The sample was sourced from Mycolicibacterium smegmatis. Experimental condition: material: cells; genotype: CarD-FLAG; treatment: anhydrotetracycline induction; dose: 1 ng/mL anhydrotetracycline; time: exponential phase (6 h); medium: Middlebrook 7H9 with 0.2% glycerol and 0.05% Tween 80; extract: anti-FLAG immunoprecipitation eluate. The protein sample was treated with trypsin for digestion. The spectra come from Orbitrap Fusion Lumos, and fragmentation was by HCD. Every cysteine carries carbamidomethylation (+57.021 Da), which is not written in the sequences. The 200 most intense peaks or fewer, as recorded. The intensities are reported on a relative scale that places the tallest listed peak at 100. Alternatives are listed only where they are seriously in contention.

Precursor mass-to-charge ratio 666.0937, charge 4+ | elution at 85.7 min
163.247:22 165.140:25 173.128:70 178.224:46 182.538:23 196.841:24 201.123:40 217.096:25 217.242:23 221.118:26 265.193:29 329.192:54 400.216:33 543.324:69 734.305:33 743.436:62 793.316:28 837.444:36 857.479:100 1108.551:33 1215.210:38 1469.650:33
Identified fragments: 329.192 y3, 543.324 y5, 743.436 y7, 857.479 y8, 201.123 b2, 400.216 b4, 173.128 a2
Proposed sequence: SIAQVAELSIADCADFLNSLTLGPR
Confidence: strong
Error: -0.9 ppm
Organism: Mycolicibacterium smegmatis
Observed mass: 2660.346 Da